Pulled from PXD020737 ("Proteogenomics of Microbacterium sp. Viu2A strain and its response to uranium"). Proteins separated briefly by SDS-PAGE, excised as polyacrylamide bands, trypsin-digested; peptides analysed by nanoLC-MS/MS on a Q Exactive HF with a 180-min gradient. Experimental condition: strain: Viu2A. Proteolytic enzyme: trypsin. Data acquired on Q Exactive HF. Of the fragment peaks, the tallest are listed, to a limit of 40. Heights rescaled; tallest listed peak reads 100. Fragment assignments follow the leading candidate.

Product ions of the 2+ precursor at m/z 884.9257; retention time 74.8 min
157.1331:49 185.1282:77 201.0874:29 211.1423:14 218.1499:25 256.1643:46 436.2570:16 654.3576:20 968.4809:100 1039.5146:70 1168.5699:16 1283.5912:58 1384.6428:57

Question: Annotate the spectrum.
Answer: 218.15 (y2); 436.26 (y4); 654.36 (y6); 968.48 (y9); 1039.51 (y10); 1168.57 (y11); 1283.59 (y12); 1384.64 (y13); 185.13 (b2); 256.16 (b3); 157.13 (a2); 201.09 (internal AE)

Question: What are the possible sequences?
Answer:
- IAAETDEAGEQAFAFAK	secure

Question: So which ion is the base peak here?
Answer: That's y9 at m/z 968.4809, in other words the last 9 residues (GEQAFAFAK), charge 1+.

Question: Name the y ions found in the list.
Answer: y2, y4, y6, y9, y10, y11, y12 and y13.